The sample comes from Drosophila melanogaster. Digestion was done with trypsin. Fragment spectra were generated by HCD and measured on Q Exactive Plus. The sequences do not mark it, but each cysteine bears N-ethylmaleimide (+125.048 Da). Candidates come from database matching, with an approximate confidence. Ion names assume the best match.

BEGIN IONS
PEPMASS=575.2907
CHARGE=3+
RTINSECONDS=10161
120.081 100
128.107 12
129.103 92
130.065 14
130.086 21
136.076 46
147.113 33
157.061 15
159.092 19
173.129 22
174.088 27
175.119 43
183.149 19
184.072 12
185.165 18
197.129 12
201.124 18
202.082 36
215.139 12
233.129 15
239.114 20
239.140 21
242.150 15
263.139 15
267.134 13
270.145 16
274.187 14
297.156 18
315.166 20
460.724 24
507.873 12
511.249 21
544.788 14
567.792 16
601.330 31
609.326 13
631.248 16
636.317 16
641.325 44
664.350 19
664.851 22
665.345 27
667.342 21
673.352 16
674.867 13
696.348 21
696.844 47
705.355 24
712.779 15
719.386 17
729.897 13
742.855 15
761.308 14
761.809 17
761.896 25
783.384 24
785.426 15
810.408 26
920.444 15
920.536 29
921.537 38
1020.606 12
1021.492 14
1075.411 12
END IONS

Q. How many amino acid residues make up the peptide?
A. Peptide length = 14 residues.

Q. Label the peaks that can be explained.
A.
m/z 120.081: imm(F)
m/z 696.844: y11-NH3++
m/z 641.325: y10++
m/z 175.119: y1
m/z 202.082: b2
m/z 174.088: a2
m/z 761.896: y12++
m/z 705.355: y11++
m/z 460.724: y7++
m/z 783.384: y6
m/z 696.348: y11-H2O++
m/z 511.249: y8++
m/z 315.166: b3
m/z 297.156: b3-H2O
m/z 719.386: y6-CH4SO
m/z 673.352: y11-CH4SO++
m/z 636.317: y5
m/z 567.792: y9++
m/z 920.444: y7
m/z 1021.492: y8
m/z 609.326: y10-CH4SO++
m/z 729.897: y12-CH4SO++
m/z 184.072: b2-H2O

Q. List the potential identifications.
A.
  NSIQFLTHFVM(ox)QSR: confident, 99%